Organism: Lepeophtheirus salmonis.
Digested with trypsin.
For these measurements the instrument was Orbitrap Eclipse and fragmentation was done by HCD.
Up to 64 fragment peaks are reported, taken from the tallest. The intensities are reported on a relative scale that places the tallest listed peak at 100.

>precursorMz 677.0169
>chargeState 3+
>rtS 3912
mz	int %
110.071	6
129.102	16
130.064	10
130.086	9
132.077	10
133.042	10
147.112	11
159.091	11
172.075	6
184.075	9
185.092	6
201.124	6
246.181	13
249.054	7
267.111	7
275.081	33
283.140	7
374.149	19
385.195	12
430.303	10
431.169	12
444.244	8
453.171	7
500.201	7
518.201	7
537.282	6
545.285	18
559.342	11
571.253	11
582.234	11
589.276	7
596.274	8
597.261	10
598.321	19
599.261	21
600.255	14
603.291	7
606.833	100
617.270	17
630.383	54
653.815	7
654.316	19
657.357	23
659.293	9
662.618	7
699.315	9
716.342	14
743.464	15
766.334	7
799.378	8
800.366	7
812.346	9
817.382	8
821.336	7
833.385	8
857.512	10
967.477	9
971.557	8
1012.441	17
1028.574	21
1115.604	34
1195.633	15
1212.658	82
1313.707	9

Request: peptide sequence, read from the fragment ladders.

In neutral form, the 3+ precursor at m/z 677.0169 has a mass of 2028.029 Da.

y ions: C-terminus first, starting mass water plus a proton (19.018):
y1 147.112: +128.094 = K
y2 246.181: +99.069 = V
y4 430.303: +184.122 = maybe A + L/I; order not shown
y5 559.342: +129.039 = E
y6 630.383: +71.041 = A
y7 743.464: +113.081 = L/I
y8 857.512: +114.048 = N
y9 971.557: +114.045 = N
y10 1028.574: +57.017 = G
y11 1115.604: +87.030 = S
y12 1212.658: +97.054 = P
y13 1313.707: +101.049 = T
Going from the last y ion to the whole peptide (MH+): 715.33 = a stretch that the mass alone does not identify

The b series is read from the N-terminus and starts from a proton (1.007):
b2 275.081: +274.074 = maybe C(+57.02) + N; order not shown
b3 374.149: +99.068 = V
b4 431.169: +57.020 = G
b5 518.201: +87.032 = S
b6 617.270: +99.069 = V
b7 716.342: +99.072 = V
b8 817.382: +101.040 = T

What the steps support is [274.074]VGSVVTPSGNNLAE[184.122]VK; they leave the rest open. L is written for L/I.

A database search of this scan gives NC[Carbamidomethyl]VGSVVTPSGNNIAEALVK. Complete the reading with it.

274.074 Da is NC[Carbamidomethyl], whose residues add up to 274.074.
184.122 Da is AL, whose residues add up to 184.121.
Peptide mass: 2028.031 Da (calculated).

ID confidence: 99%
Matched peaks: y12++ at 606.833, y12+ at 1212.658, y6+ at 630.383, y11+ at 1115.604, b2+ at 275.081, y13++ at 657.357, y10+ at 1028.574, b6-H2O+ at 599.261, b3+ at 374.149, y12-NH3++ at 598.321, b6+ at 617.270, y1-H2O+ at 129.102, y12-NH3+ at 1195.633, y7+ at 743.464, b7+ at 716.342, y2+ at 246.181, b4+ at 431.169, y1+ at 147.112, y5+ at 559.342, imm C(cam) at 133.042, y4+ at 430.303, y8+ at 857.512, y1-NH3+ at 130.086, b7-NH3+ at 699.315, y13+ at 1313.707, b8-H2O+ at 799.378, y9+ at 971.557, b8+ at 817.382, b5+ at 518.201, b8-NH3+ at 800.366, a6+ at 589.276, internal PS at 185.092, internal VT at 201.124